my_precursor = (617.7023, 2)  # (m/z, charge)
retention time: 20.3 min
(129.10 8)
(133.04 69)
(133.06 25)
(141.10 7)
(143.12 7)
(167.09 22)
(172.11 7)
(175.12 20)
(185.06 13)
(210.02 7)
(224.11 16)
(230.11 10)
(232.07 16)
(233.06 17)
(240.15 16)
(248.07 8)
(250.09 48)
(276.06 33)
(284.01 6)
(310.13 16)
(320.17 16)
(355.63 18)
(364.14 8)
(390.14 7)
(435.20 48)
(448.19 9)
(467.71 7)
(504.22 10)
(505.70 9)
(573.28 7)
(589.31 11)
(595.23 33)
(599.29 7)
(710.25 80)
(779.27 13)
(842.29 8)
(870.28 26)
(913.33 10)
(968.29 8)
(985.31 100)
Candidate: RYDC(cam)DC(cam)DC(cam)A (prob. 0.99)
Formula: C45H67N15O20S3
Monoisotopic mass: 1233.3849 Da
Precursor error: +4.2 ppm
Explained intensity: 63%
Bonds covered: 6 of 8
From protein: Gamma-crystallin S (CRYGS, P22914)
Protein positions: 20-28
Taxon: Homo sapiens
Termini: one end was not made by the enzyme
Residues whose order the peaks leave open: R1-Y2, C8-A9
Annotated peaks: y2 (250.09); b2 (320.17); b3 (435.20); b4 (595.23); b5 (710.25); b5(2+) (355.63); b6 (870.28); b7 (985.31); y2-H2O (232.07); b7-NH3 (968.29); a6 (842.29); internal DC(cam)-CO (248.07); internal DC(cam) (276.06); imm(C(cam)) (133.04)

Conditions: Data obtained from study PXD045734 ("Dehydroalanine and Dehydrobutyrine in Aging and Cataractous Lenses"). The origin of the sample is Homo sapiens. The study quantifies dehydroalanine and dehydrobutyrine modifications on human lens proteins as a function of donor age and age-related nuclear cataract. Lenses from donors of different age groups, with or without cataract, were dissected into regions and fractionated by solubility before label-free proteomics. Experimental condition: material: lens fiber cells; extract: urea-insoluble fraction; lens region: inner nucleus. The protease here was trypsin. The measurements used Q Exactive as the mass spectrometer and HCD for fragmentation.